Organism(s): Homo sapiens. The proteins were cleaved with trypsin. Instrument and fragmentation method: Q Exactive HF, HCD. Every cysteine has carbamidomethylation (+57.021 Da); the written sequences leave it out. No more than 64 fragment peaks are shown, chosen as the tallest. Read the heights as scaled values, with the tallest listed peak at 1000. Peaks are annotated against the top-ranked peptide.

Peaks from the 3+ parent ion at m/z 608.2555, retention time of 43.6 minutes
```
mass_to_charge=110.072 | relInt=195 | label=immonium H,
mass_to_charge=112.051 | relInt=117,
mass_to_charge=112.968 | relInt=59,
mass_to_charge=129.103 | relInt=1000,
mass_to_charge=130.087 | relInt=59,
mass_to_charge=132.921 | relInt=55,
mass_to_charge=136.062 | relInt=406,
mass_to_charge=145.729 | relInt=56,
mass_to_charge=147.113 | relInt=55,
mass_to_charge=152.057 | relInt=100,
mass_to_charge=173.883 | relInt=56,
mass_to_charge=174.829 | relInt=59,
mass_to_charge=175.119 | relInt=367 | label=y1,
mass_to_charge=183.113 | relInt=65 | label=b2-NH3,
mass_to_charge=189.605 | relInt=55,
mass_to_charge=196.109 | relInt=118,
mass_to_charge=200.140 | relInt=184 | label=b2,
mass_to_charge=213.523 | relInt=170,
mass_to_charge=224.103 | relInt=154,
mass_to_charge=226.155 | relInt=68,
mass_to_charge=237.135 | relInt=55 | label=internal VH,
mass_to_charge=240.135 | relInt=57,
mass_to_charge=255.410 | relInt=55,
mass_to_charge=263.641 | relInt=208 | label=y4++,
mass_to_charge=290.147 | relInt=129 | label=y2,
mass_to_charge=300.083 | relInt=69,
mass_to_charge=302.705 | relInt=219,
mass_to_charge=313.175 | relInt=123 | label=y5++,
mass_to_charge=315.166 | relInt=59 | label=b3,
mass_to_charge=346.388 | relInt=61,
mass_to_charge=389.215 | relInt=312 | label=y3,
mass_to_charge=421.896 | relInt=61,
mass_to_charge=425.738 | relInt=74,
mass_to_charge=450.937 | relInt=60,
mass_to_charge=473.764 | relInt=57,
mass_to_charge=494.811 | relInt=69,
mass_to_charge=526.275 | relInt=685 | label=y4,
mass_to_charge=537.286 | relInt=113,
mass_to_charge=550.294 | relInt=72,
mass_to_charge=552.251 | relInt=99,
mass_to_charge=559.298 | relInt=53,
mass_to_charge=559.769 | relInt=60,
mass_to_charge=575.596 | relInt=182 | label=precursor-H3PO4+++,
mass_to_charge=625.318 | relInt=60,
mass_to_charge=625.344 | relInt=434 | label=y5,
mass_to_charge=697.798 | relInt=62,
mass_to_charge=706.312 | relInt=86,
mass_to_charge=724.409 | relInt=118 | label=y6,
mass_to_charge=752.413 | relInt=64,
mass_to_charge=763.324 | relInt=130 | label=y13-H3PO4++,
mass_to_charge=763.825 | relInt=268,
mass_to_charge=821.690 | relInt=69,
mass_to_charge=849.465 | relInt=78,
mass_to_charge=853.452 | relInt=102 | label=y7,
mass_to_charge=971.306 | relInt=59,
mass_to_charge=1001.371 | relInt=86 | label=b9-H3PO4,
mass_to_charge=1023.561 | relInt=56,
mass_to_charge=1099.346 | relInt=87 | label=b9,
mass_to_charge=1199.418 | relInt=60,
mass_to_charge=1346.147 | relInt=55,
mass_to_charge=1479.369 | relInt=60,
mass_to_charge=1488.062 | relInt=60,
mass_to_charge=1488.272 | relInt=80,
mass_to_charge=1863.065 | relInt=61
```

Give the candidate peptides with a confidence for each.
AKDS[Phospho]DDEEEVVHVDR
Posterior probability: 0.99

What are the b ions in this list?
b2, b3 and b9.

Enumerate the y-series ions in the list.
y1, y2, y3, y4, y5, y6 and y7.